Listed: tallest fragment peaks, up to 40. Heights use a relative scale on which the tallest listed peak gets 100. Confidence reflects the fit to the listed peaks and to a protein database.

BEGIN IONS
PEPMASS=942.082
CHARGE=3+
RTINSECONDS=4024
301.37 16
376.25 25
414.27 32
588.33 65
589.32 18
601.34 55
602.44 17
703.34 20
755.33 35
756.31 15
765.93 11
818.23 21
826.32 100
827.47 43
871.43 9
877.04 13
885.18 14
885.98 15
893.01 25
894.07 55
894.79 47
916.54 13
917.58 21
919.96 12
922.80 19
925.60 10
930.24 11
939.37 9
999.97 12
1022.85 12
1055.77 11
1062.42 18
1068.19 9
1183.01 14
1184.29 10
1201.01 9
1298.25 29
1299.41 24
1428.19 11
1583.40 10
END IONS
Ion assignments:
mz,ion
376.25,y1
588.33,y3
703.34,y4
818.23,y5
1062.42,y7
765.93,y11²⁺
894.79,y13²⁺
999.97,y15²⁺
414.27,b2
755.33,b5
826.32,b6
885.98,y13-H2O²⁺
939.37,b15²⁺ or b7
589.32,y3 M+1
756.31,b5 M+1
827.47,b6 M+1
Likeliest peptide: (+229.16)-AIPEDAIPEES(+79.97)GDEDEDDPDK(+229.16) [confident]
Mods: a TMT 6/10/11-plex tag on the N-terminus, phosphorylation on S11 and a TMT 6/10/11-plex tag on K21 | Chemical formula: C109[13C]8H181N24[15N]2O52P | Bonds covered: 10 of 20 | Termini: one end was not made by the enzyme | Residues the ladder does not order: A1-I2, P3-D5, I7-P8, S11-E14, D15-E16, P19-D20

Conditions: The sample was obtained from Homo sapiens. Enzyme used for proteolysis: trypsin. Peptides were fragmented with CID and the spectra were recorded on Orbitrap Fusion Lumos. Fragment m/z values are accurate only to about 0.5.